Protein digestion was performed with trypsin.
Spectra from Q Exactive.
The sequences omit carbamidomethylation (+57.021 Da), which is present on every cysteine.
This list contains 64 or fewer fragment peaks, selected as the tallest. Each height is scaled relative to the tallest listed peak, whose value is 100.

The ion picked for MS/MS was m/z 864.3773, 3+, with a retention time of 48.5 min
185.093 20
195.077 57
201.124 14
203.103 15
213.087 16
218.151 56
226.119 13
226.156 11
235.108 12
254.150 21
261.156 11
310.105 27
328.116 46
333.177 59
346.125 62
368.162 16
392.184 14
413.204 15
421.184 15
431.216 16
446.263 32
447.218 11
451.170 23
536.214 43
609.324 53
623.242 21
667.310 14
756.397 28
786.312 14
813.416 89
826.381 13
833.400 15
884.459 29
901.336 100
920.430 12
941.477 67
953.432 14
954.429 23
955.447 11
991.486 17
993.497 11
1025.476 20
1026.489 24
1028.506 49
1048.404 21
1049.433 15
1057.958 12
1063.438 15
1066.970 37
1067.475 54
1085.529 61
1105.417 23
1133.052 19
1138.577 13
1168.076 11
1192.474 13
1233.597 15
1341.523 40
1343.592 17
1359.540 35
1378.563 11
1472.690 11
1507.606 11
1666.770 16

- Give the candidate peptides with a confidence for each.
    ETDLPGEHDSYDFGSGAGFYIDAK (very strong, 99%)

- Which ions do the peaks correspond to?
  - 201.124: y2-NH3
- 203.103: a2
- 213.087: b2-H2O
- 218.151: y2
- 328.116: b3-H2O
- 333.177: y3
- 346.125: b3
- 368.162: internal-GFY
- 392.184: internal-YID
- 421.184: internal-PGEH
- 446.263: y4
- 536.214: internal-PGEHD
- 609.324: y5
- 623.242: internal-PGEHDS
- 756.397: y6
- 813.416: y7
- 884.459: y8
- 941.477: y9
- 1028.506: y10
- 1057.958: y20-H2O²⁺
- 1063.438: b10-H2O
- 1066.970: y20²⁺
- 1067.475: y20²⁺ iso1
- 1085.529: y11
- 1341.523: b12-H2O
- 1359.540: b12